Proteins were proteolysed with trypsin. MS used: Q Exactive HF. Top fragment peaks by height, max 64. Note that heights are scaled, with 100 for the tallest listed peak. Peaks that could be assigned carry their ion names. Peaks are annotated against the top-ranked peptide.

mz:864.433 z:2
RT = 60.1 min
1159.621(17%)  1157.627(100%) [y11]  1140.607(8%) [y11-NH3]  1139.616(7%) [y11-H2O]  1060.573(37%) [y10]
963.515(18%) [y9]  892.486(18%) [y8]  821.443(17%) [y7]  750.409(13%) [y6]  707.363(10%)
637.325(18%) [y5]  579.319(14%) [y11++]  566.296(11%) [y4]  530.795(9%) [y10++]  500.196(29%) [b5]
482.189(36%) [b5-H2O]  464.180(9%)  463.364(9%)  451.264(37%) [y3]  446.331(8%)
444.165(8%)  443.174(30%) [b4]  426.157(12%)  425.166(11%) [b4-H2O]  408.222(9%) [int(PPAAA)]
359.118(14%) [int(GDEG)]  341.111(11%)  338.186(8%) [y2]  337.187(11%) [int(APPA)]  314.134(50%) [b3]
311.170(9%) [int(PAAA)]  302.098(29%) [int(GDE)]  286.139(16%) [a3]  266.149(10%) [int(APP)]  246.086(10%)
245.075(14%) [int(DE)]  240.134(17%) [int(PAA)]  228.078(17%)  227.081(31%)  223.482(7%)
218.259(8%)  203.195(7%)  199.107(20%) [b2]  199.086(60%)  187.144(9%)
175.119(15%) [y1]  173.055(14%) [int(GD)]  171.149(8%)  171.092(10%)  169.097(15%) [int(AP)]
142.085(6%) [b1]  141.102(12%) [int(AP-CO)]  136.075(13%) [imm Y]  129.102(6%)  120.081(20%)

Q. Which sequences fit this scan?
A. (fo)-IGDEGAPPAAALADIYR, probability 0.85 or another sequence or form, probability 0.15

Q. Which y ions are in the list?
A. y1, y2, y3, y4, y5, y6, y7, y8, y9, y10 and y11.